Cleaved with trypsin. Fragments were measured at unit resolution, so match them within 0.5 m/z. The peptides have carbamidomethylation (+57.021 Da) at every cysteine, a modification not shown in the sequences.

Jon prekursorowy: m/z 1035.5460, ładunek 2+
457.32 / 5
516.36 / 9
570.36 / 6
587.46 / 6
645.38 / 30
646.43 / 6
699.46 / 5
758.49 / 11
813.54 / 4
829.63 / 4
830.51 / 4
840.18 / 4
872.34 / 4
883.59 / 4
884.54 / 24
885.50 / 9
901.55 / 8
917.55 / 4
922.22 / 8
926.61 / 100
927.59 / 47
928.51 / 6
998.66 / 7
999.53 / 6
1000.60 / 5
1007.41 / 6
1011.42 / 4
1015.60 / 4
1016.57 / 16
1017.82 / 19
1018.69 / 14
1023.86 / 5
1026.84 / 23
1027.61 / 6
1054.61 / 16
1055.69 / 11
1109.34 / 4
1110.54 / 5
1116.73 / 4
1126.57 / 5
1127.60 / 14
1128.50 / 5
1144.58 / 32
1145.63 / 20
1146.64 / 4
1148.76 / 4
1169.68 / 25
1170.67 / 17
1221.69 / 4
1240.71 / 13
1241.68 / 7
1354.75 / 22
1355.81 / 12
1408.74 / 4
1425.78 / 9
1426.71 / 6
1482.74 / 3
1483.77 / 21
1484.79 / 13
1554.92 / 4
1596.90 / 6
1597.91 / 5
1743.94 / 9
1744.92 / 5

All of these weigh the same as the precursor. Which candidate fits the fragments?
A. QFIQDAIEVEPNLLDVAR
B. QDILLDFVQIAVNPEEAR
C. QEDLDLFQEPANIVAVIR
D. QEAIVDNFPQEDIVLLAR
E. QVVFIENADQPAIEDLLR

QVVFIENADQPAIEDLLR (E). Matched b and y ion counts: 1 for A, 4 for B, 0 for C, 2 for D and 21 for E.

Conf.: 99%
Assignments: b4-NH3 457.32, y4 516.36, b5-NH3 570.36, b5 587.46, y5 645.38, y5 isotope 646.43, b6-NH3 699.46, y6 758.49, b7-NH3 813.54, y7 829.63, b7 830.51, b8-H2O 883.59, b8-NH3 884.54, b8-NH3 isotope 885.50, b8 901.55, y16 2+ 922.22, y8 926.61, y8 isotope 927.59, b9-H2O 998.66, b9 1016.57, prec-H2O 2+ 1026.84, y9 1054.61, y9 isotope 1055.69, b10-H2O 1126.57, b10-NH3 1127.60, b10-NH3 isotope 1128.50, b10 1144.58, b10 isotope 1145.63, y10 1169.68, y10 isotope 1170.67, y11 1240.71, b11 1241.68, y12 1354.75, y12 isotope 1355.81, b13-NH3 1408.74, b13 1425.78, b13 isotope 1426.71, y13 1483.77, y13 isotope 1484.79, b14 1554.92, y14 1596.90, y14 isotope 1597.91, y15 1743.94, y15 isotope 1744.92